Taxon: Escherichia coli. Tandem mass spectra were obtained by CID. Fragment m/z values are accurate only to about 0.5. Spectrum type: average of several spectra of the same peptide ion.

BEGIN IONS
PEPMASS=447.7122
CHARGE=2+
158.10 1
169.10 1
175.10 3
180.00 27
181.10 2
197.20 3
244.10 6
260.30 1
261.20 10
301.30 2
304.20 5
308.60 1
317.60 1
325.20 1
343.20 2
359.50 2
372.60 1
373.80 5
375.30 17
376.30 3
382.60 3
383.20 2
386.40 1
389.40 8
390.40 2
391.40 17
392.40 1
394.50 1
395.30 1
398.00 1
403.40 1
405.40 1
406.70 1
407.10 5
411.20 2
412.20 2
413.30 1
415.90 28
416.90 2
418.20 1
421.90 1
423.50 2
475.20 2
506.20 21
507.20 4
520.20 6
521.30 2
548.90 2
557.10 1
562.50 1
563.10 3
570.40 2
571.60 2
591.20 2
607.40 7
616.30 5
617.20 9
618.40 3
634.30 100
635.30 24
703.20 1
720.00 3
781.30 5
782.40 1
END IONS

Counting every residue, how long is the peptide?
A total of 7 residues.

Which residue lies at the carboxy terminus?
Arginine, symbol R.

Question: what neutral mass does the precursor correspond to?
Evaluating 2 × (m/z − 1.00728) gives 893.410 Da.

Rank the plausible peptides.
LM(ox)QMAER (99%)

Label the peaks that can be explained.
175.10 (y1); 304.20 (y2); 375.30 (y3); 506.20 (y4); 634.30 (y5); 781.30 (y6); 391.40 (y6^2+); 261.20 (b2); 520.20 (b4); 616.30 (y5-18); 617.20 (y5-17); 376.30 (y3 isotope); 507.20 (y4 isotope); 521.30 (b4 isotope); 635.30 (y5 isotope); 782.40 (y6 isotope)

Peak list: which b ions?
b2 and b4.

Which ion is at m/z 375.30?
The identity of the m/z 375.30 peak is y3: the last 3 residues (AER), charge 1+.

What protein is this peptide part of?
Acetyl-coenzyme A carboxylase carboxyl transferase subunit alpha (accA, P0ABD5), residues 146 to 152.

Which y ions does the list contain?
y1, y2, y3, y4, y5 and y6.